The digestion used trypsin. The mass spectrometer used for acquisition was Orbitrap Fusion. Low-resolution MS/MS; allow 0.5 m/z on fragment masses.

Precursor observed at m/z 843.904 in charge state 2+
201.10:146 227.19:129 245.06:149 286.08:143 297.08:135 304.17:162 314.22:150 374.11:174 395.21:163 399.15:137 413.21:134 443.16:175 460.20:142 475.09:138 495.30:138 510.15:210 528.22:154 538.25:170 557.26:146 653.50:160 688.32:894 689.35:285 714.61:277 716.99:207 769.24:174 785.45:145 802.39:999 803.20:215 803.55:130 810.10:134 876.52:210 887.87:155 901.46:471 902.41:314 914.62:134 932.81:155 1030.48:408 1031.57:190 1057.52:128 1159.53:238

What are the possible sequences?
(-17.03)-QISTDEEVNPMTLAR
Confidence: 0.99

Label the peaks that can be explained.
- 395.21: b4-H2O
- 413.21: b4
- 460.20: y4
- 510.15: b5-H2O
- 528.22: b5
- 688.32: y6
- 689.35: y6 13C
- 769.24: b7-NH3
- 802.39: y7
- 803.20: y7 13C
- 901.46: y8
- 902.41: y8 13C
- 1030.48: y9
- 1031.57: y9 13C
- 1159.53: y10

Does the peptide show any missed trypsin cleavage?
No.

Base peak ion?
The peak at m/z 802.39 is y7: the last 7 residues (NPMTLAR), charge 1+.

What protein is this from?
ORF2 (Tery_4141, Q9KJL5), residues 56 to 70.

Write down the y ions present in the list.
y4, y6, y7, y8, y9 and y10.